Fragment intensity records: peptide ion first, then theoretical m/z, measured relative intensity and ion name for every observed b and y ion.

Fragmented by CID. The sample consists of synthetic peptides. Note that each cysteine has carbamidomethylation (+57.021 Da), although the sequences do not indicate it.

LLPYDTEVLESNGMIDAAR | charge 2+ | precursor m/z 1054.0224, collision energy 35
317.193 1 y3
432.220 7 y4
545.304 6 y5
602.318 1 b5
676.345 3 y6
733.366 10 y7
832.409 3 b7
847.409 12 y8
931.477 28 b8
934.441 30 y9
940.938 100 y17++
997.480 2 y18++
1044.561 4 b9
1063.484 25 y10
1173.604 11 b10
1176.568 31 y11
1260.636 5 b11
1275.636 14 y12
1374.679 3 b12
1404.679 5 y13
1431.700 2 b13
1505.726 6 y14
1562.741 5 b14
1620.753 4 y15
1675.825 7 b15
1790.852 3 b16
1861.889 2 b17
1880.870 3 y17
1932.926 3 b18

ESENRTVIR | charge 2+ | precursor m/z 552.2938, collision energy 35
175.119 12 y1
288.203 8 y2
379.735 82 y6++
387.271 6 y3
444.257 4 y7++
460.167 3 b4
488.319 100 y4
616.269 5 b5
644.420 1 y5
717.316 2 b6
816.385 9 b7
929.469 26 b8

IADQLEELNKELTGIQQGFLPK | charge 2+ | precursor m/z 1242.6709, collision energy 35
357.250 5 y3
428.214 10 b4
504.318 6 y4
541.298 8 b5
561.340 23 y5
642.328 7 b11++
670.341 14 b6
689.398 18 y6
729.919 3 y13++
749.393 1 b13++
777.904 3 b14++
786.941 2 y14++
799.383 45 b7
817.457 46 y7
834.446 5 b15++
843.483 4 y15++
898.475 8 b16++
908.004 4 y16++
912.467 30 b8
930.541 16 y8
962.505 7 b17++
972.525 12 y17++
987.562 99 y9
991.015 11 b18++
1026.510 29 b9
1029.068 15 y18++
1064.550 13 b19++
1088.610 98 y10
1093.097 60 y19++
1121.092 6 b20++
1150.610 31 y20++
1154.605 14 b10
1169.618 3 b21++
1186.129 7 y21++
1201.694 79 y11
1283.648 48 b11
1330.737 100 y12
1396.732 60 b12
1458.832 51 y13
1497.780 37 b13
1554.801 18 b14
1572.874 75 y14
1667.885 45 b15
1685.958 38 y15
1795.944 20 b16
1815.001 28 y16
1924.002 12 b17
1944.044 15 y17
1981.024 4 b18

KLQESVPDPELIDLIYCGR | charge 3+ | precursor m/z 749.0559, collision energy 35
232.140 3 y2
392.171 22 y3
499.287 2 b4
505.260 2 y8++
555.234 100 y4
561.802 5 y9++
562.285 4 b10++
586.320 4 b5
618.827 15 b11++
668.318 44 y5
674.850 12 y11++
675.369 27 b12++
685.388 31 b6
732.883 24 b13++
780.890 28 y13++
781.403 25 y6
782.441 10 b7
789.425 41 b14++
830.424 2 y14++
845.967 79 b15++
873.940 2 y15++
896.429 31 y7
897.468 19 b8
927.498 41 b16++
994.520 4 b9
1002.491 1 y17++
1007.514 21 b17++
1009.514 11 y8
1036.024 9 b18++
1059.033 4 y18++
1122.598 2 y9
1123.563 4 b10
1236.647 3 b11

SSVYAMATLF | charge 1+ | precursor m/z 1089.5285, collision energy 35
639.281 4 b6
710.318 13 b7
811.365 26 b8
816.396 4 y7
924.450 100 b9

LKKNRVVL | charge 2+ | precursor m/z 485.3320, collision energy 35
231.170 3 y2
242.186 13 b2
364.742 9 y6++
370.281 8 b3
419.785 100 b7++
428.790 39 y7++
600.383 19 y5
640.425 2 b5
728.478 63 y6
739.494 6 b6

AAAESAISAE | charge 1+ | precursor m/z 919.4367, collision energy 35
306.130 2 y3
343.161 2 b4
419.214 3 y4
430.193 9 b5
490.251 3 y5
501.230 40 b6
577.283 3 y6
614.314 100 b7
701.346 46 b8
706.325 6 y7
772.384 94 b9
777.362 5 y8
848.400 2 y9

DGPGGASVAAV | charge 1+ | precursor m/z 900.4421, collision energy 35
446.261 1 y5
455.188 6 b6
517.298 2 y6
542.221 5 b7
574.320 1 y7
631.341 1 y8
641.289 39 b8
712.326 56 b9
728.394 17 y9
783.363 100 b10
785.415 6 y10

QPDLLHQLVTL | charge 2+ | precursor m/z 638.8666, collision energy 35
233.150 89 y2
332.218 11 y3
473.261 11 b8++
522.795 61 b9++
526.311 6 y9++
567.314 11 b5
573.361 100 y5
574.837 11 y10++
710.420 11 y6
945.515 11 b8
1044.584 39 b9

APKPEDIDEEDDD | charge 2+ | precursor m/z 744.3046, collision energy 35
249.072 2 y2
297.192 9 b3
364.099 6 y3
493.141 5 y4
498.238 4 b9++
523.287 7 b5
562.759 7 b10++
620.272 33 b11++
622.184 10 y5
638.314 12 b6
660.260 2 y11++
677.786 100 b12++
708.786 13 y12++
737.211 2 y6
751.398 14 b7
850.295 9 y7
866.425 24 b8
965.322 3 y8
995.468 28 b9
1124.511 29 b10
1191.417 26 y10
1239.538 12 b11
1319.512 3 y11

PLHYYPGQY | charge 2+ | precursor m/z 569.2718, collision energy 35
182.081 4 y1
310.140 3 y2
348.203 3 b3
367.161 5 y3
386.195 3 b6++
414.706 4 b7++
464.214 75 y4
478.735 100 b8++
511.266 12 b4
520.745 2 y8++
627.277 13 y5
674.330 71 b5
771.382 5 b6
790.341 2 y6
828.404 9 b7
956.462 25 b8

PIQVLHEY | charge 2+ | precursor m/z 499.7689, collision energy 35
182.081 17 y1
211.144 41 b2
281.137 3 y4++
311.124 6 y2
330.671 3 y5++
339.203 36 b3
344.711 14 b6++
394.701 4 y6++
409.232 89 b7++
438.271 21 b4
448.183 28 y3
451.243 5 y7++
551.355 14 b5
561.267 25 y4
660.335 48 y5
688.414 35 b6
788.394 100 y6
817.457 14 b7
901.478 9 y7